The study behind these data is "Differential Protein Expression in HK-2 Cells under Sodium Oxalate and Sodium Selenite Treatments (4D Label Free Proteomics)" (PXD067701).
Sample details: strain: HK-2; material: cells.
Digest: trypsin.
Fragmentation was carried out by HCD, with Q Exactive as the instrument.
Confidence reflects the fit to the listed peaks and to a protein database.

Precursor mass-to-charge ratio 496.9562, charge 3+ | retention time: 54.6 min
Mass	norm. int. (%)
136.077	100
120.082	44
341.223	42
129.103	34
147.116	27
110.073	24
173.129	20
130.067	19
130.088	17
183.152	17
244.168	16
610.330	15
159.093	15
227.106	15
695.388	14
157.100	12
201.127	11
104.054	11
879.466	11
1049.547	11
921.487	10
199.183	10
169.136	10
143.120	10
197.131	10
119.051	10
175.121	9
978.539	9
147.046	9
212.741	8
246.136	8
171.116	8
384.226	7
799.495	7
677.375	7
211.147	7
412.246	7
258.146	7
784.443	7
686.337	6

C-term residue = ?
The residue is lysine (K).

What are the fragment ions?
147.116 y1; 244.168 y2; 171.116 y3^2; 784.443 y8; 921.487 y9; 610.330 y12^2; 695.388 y14^2; 157.100 b2; 341.223 b4; 130.088 y1-NH3; 129.103 a2; 104.054 immonium M; 110.073 immonium H

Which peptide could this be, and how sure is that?
VGLANLHAMGIAPPK
Conf.: very strong, 99%

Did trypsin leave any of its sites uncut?
It has none.